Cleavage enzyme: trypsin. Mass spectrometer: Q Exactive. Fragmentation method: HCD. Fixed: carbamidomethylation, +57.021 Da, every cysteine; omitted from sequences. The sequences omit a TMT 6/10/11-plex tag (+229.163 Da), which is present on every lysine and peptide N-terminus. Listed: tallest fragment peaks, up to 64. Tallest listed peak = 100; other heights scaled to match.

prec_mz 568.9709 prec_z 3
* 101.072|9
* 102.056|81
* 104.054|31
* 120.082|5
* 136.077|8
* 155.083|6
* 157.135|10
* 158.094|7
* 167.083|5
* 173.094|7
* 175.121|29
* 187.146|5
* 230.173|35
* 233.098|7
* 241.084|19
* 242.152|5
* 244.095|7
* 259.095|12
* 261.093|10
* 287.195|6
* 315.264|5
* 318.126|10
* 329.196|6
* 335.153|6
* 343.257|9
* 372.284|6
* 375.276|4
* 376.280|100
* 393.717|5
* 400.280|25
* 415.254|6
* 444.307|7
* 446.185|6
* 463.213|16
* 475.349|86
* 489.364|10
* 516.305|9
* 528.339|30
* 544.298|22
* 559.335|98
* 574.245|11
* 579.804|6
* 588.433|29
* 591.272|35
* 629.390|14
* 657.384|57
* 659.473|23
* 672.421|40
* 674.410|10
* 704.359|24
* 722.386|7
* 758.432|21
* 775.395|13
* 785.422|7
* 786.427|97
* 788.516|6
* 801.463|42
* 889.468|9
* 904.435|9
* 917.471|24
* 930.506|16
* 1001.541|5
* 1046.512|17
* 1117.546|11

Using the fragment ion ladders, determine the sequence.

Given a precursor m/z of 568.9709 and a charge of 3+, the neutral mass equals 1703.891 Da.

With water plus a proton (19.018) as the starting point, the y ladder from the C-terminus reads:
y1 175.121: +156.103 = R
y2 335.153: +160.032 = C(+57.02)
y3 463.213: +128.060 = Q
y4 591.272: +128.059 = Q
y5 704.359: +113.087 = L/I
y6 775.395: +71.036 = A
y7 904.435: +129.040 = E
From: last y ion; to: whole peptide (MH+); difference: 800.46 = an unread stretch

The b series is read from the N-terminus and starts from a proton (1.007):
b1 343.257: +342.250 = L/I with the terminal +229.16
b2 444.307: +101.050 = T
b3 559.335: +115.028 = D
b4 672.421: +113.086 = L/I
b5 801.463: +129.042 = E
b6 930.506: +129.043 = E
b7 1001.541: +71.035 = A

The peptide in the match is LTDLEEALQQCR, at 1703.872 Da by calculation. These steps cannot tell L from I.

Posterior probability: 0.99
Annotated peaks:
- y1, 175.121
- y2, 335.153
- y3, 463.213
- y4, 591.272
- y5, 704.359
- y6, 775.395
- y7, 904.435
- b1, 343.257
- b2, 444.307
- b3, 559.335
- b4, 672.421
- b5, 801.463
- b6, 930.506
- b7, 1001.541
- y1-NH3, 158.094
- y2-NH3, 318.126
- y3-NH3, 446.185
- y4-NH3, 574.245
- a1, 315.264
- imm Q, 101.072
- imm E, 102.056
- tag ion, 230.173